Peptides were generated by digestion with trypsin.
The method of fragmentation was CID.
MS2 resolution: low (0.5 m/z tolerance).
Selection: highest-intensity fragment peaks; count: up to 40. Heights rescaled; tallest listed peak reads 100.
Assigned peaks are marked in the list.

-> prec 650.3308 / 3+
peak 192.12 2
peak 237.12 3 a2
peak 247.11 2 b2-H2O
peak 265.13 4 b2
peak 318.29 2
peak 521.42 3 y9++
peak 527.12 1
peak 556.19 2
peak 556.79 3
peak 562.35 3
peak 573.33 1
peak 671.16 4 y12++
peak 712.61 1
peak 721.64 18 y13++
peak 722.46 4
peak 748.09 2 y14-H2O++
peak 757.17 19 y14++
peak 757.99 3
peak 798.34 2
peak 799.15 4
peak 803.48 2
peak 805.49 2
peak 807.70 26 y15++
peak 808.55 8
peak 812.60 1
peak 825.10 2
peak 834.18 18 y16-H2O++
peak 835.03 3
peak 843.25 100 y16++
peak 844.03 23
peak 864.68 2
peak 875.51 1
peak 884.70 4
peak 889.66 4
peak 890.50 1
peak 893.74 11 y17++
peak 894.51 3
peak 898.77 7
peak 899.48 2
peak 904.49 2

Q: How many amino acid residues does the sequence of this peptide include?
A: A total of 18 residues.

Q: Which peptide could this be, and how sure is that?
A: YTATATSLVHTYLHGEGK
Probability correct: 99%
Close rivals: none

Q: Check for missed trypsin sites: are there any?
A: Zero missed sites.

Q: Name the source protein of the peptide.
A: Elongation factor Ts (tsf, P61331, Bdellovibrio bacteriovorus), residues 144 to 161.